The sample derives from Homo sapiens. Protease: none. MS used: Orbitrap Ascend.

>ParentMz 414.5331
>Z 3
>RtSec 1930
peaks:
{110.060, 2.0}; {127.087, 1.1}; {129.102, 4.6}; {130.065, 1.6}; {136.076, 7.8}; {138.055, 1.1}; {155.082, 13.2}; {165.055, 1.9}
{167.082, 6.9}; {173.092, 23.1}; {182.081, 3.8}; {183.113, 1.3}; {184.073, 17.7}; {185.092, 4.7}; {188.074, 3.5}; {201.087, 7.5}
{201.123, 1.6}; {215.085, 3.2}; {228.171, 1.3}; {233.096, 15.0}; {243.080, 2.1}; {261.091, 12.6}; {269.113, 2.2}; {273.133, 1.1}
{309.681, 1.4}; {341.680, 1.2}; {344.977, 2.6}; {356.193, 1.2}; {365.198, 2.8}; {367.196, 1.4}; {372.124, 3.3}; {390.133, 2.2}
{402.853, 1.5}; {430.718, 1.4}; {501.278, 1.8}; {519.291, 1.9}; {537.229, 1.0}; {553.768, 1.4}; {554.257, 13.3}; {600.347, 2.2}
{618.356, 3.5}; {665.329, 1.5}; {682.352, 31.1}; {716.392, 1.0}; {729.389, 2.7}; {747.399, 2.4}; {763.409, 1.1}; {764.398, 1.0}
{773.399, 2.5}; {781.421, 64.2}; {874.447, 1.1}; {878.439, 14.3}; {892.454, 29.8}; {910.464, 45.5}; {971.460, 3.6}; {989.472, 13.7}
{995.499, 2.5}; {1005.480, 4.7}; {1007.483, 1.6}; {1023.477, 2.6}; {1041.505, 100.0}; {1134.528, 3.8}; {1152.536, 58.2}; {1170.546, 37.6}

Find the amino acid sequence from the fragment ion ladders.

Precursor (3+) at m/z 414.5331: neutral mass 1240.577 Da.

y series, read from the C-terminus, beginning at water plus a proton (19.018):
y1 182.081: +163.063 = Y
y2 269.113: +87.032 = S
y4 554.257: +285.144 = possibly E + R, or V + W (order not shown)
y5 682.352: +128.095 = K
y6 781.421: +99.069 = V
y7 910.464: +129.043 = E
y8 1041.505: +131.041 = M
y9 1170.546: +129.041 = E
Remaining mass between the last y ion and MH+: 71.04 = A

Partial sequence: AEMEVK[285.144 Da]SY.

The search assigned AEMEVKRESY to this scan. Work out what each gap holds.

- RE: calculated 285.144, observed 285.144
The peptide's calculated mass is 1240.576 Da.

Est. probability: 99%
Interpreted peaks: 1041.505 (y8); 781.421 (y6); 1152.536 (y9-H2O); 910.464 (y7); 1170.546 (y9); 682.352 (y5); 892.454 (y7-H2O); 173.092 (a2); 233.096 (internal EM-CO); 554.257 (y4); 261.091 (internal EM); 136.076 (imm. Y); 201.087 (b2); 182.081 (y1); 372.124 (internal EME-H2O); 269.113 (y2); 390.133 (internal EME); 243.080 (internal EM-H2O); 501.278 (internal KRES); 665.329 (y5-NH3); 228.171 (internal VK); 341.680 (y5++); 763.409 (y6-H2O); 537.229 (y4-NH3); 764.398 (y6-NH3)